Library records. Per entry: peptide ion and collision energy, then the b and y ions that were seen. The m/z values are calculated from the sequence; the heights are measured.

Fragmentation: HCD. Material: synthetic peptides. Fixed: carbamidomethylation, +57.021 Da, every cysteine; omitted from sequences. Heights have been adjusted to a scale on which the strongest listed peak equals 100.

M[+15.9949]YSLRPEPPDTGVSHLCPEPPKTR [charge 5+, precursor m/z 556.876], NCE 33
{175.119, 10.93} "y1+"
{251.161, 10.00} "y4++"
{276.167, 4.20} "y2+"
{299.687, 100.00} "y5++"
{311.106, 12.24} "b2+"
{404.262, 8.94} "y3+"
{412.217, 7.63} "y10+++"
{412.735, 10.56} "y7++"
{441.228, 10.11} "y11+++"
{447.213, 4.90} "b7++"
{492.750, 15.86} "y8++"
{493.258, 10.10} "y13+++"
{495.739, 3.82} "b8++"
{501.314, 77.00} "y4+"
{526.940, 9.60} "y14+++"
{549.292, 5.82} "y9++"
{597.633, 20.62} "y16+++"
{598.367, 91.36} "y5+"
{601.779, 3.91} "b10++"
{617.822, 11.24} "y10++"
{629.984, 28.05} "y17+++"
{661.338, 19.40} "y11++"
{685.320, 5.23} "b18+++"
{710.872, 8.85} "y12++"
{739.383, 14.67} "y13++"
{757.383, 7.50} "y20+++"
{789.906, 14.22} "y14++"
{824.462, 32.96} "y7+"
{847.420, 14.65} "y15++"
{893.419, 17.64} "b7+"
{895.946, 8.17} "y16++"
{944.473, 5.57} "y17++"
{984.493, 12.61} "y8+"

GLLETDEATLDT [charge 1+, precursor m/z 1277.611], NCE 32
{171.113, 34.35} "b2+"
{235.092, 13.99} "y2+"
{284.197, 100.00} "b3+"
{348.177, 4.45} "y3+"
{413.239, 52.34} "b4+"
{449.224, 8.67} "y4+"
{514.287, 38.57} "b5+"
{629.314, 28.39} "b6+"
{758.357, 33.45} "b7+"
{829.394, 27.61} "b8+"
{930.441, 20.63} "b9+"

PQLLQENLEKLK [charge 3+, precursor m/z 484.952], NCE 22
{147.113, 17.53} "y1+"
{194.650, 3.49} "y3++"
{226.119, 46.68} "b2+"
{260.197, 9.36} "y2+"
{315.713, 10.41} "y5++"
{339.203, 31.27} "b3+"
{372.734, 31.49} "y6++"
{388.292, 9.95} "y3+"
{437.256, 10.46} "y7++"
{452.287, 42.24} "b4+"
{501.285, 11.26} "y8++"
{517.334, 56.84} "y4+"
{557.827, 26.78} "y9++"
{580.345, 35.08} "b5+"
{614.369, 100.00} "y10++"
{630.419, 34.81} "y5+"
{653.872, 19.42} "b11++"
{678.398, 44.68} "y11++"
{709.388, 23.65} "b6+"
{744.461, 28.61} "y6+"
{823.431, 24.28} "b7+"
{873.504, 19.40} "y7+"
{1065.557, 4.55} "b9+"

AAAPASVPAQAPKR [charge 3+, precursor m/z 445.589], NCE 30
{143.081, 47.40} "b2+"
{175.119, 13.69} "y1+"
{200.637, 3.75} "y3++"
{214.119, 14.95} "b3+"
{236.156, 2.54} "y4++"
{300.185, 1.94} "y5++"
{303.214, 1.05} "y2+"
{311.171, 2.05} "b4+"
{335.703, 1.67} "y6++"
{382.208, 0.92} "b5+"
{384.230, 100.00} "y7++"
{400.267, 16.50} "y3+"
{433.764, 9.73} "y8++"
{471.304, 13.49} "y4+"
{477.280, 17.98} "y9++"
{512.799, 22.57} "y10++"
{561.325, 25.07} "y11++"
{568.309, 1.07} "b7+"
{596.844, 3.38} "y12++"
{599.362, 9.46} "y5+"
{670.399, 6.88} "y6+"
{767.452, 93.86} "y7+"
{866.521, 3.59} "y8+"
{953.553, 8.87} "y9+"
{1024.590, 3.75} "y10+"

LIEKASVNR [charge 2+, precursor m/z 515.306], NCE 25
{175.119, 7.37} "y1+"
{227.175, 56.59} "b2+"
{289.162, 4.53} "y2+"
{337.701, 15.37} "y6++"
{356.218, 19.87} "b3+"
{371.229, 1.75} "b7++"
{388.230, 6.09} "y3+"
{402.222, 89.06} "y7++"
{458.764, 49.73} "y8++"
{475.262, 38.48} "y4+"
{484.313, 8.22} "b4+"
{546.299, 91.06} "y5+"
{555.350, 14.49} "b5+"
{642.382, 3.12} "b6+"
{674.394, 49.12} "y6+"
{741.451, 1.53} "b7+"
{803.437, 100.00} "y7+"
{855.493, 2.61} "b8+"
{916.521, 3.18} "y8+"

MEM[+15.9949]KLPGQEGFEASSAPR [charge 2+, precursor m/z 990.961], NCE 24
{272.172, 2.20} "y2+"
{408.126, 3.48} "b3+"
{536.221, 14.62} "b4+"
{588.310, 2.40} "y6+"
{649.305, 45.56} "b5+"
{723.355, 2.85} "y14++"
{787.402, 5.98} "y15++"
{860.920, 14.49} "y16++"
{921.442, 4.35} "y9+"
{1050.485, 3.21} "y10+"
{1060.480, 4.19} "b9+"
{1332.618, 100.00} "y13+"
{1445.702, 9.65} "y14+"
{1709.751, 2.92} "b16+"